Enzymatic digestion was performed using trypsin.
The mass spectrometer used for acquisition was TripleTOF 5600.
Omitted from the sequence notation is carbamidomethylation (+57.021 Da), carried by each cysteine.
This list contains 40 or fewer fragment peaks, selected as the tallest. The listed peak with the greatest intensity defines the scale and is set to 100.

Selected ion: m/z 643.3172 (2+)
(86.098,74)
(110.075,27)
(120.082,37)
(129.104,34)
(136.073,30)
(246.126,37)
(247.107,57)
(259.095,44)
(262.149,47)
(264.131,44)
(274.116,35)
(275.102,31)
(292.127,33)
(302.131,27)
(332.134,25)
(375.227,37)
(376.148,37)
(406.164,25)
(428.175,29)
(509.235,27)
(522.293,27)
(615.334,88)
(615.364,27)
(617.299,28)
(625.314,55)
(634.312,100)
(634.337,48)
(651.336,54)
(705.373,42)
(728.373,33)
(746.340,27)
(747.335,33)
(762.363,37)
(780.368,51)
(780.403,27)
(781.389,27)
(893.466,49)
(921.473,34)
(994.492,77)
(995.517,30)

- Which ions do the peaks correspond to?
  634.312 (precursor-H2O++), 994.492 (y8), 86.098 (imm(L/I)), 651.336 (y5), 780.368 (y6), 893.466 (y7), 264.131 (a2), 120.082 (imm(F)), 376.148 (b3-NH3), 762.363 (y6-H2O), 375.227 (y3), 274.116 (b2-H2O), 129.104 (y1-H2O), 292.127 (b2), 275.102 (b2-NH3), 617.299 (b5-H2O), 522.293 (y4), 746.340 (b6-H2O), 406.164 (EEF internal)

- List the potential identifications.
  QYTLEEFLDK
Est. probability: 99%

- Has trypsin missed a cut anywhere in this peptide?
  No.

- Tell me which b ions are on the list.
  b2.

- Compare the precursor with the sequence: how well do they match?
  Since the calculated m/z is 643.3192, the error works out to -3.1 ppm.

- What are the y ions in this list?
  y3, y4, y5, y6, y7 and y8.